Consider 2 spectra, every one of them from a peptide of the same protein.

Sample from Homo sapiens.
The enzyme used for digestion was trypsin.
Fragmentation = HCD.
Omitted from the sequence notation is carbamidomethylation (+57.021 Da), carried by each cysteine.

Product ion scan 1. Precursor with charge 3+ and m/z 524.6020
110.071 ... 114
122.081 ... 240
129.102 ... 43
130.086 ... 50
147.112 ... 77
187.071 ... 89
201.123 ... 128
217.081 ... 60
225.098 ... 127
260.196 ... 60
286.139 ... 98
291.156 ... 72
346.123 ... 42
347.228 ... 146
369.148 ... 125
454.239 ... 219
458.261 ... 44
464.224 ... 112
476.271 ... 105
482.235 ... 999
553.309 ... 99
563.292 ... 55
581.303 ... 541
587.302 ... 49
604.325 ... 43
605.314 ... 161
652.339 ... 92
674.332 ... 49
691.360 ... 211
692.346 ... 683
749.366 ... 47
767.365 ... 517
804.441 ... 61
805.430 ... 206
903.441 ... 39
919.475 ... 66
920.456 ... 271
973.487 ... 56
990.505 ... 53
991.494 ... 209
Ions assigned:
y1 +K: 147.112
y2 +L: 260.196
y3 +S: 347.228
y4 +Q(deam): 476.271
y5 +E: 605.314
y6 +S: 692.346
y7 +L: 805.430
y8 +D: 920.456
y9 +A: 991.494
b2 +HS: 225.098
b4 +SG: 369.148
b5 +I: 482.235
b6 +V: 581.303
b6^2+: 291.156
b7 +A: 652.339
b8 +D: 767.365
y1-H2O: 129.102
y1-NH3: 130.086
y4-H2O: 458.261
y5-H2O: 587.302
y6-H2O: 674.332
y9-H2O: 973.487
b5-H2O: 464.224
b6-H2O: 563.292
a5: 454.239
a6: 553.309
int(AD): 187.071
int(LS): 201.123
int(SE): 217.081
int(VAD): 286.139
int(SEQ(deam)): 346.123
imm H: 110.071
Candidates:
#1 HSSGIVADLSEQ(deam)SLK [secure]

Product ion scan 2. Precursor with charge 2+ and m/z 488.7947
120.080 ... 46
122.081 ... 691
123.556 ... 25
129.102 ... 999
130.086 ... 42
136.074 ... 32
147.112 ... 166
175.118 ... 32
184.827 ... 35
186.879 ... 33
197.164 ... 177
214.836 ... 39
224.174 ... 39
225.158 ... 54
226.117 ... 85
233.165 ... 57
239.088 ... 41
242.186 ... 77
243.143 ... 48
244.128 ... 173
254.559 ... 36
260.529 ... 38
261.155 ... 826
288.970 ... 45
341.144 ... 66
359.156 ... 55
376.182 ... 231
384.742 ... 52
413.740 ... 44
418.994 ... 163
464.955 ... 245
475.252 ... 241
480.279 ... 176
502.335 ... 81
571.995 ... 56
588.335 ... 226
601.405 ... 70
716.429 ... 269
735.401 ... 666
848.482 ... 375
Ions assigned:
y1 +K: 147.112
y2 +N: 261.155
y3 +N(deam): 376.182
y4 +V: 475.252
y5 +L: 588.335
y6 +F: 735.401
y7 +L: 848.482
b2 +KL: 242.186
b4 +FL: 502.335
b5 +V: 601.405
b6 +N(deam): 716.429
y1-H2O: 129.102
y1-NH3: 130.086
y2-H2O: 243.143
y2-NH3: 244.128
y3-NH3: 359.156
b2-H2O: 224.174
b2-NH3: 225.158
prec-NH3^2+: 480.279
imm F: 120.080
Candidates:
#1 KLFLVN(deam)NK [secure]

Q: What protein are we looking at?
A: Protein phosphatase 1 regulatory subunit 7 (PPP1R7, Q15435).

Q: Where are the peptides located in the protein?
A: HSSGIVADLSEQSLK (35-49), KLFLVNNK (168-175).

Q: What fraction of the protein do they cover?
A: Of the 360 residues in the protein, the peptides cover 23, or 6%.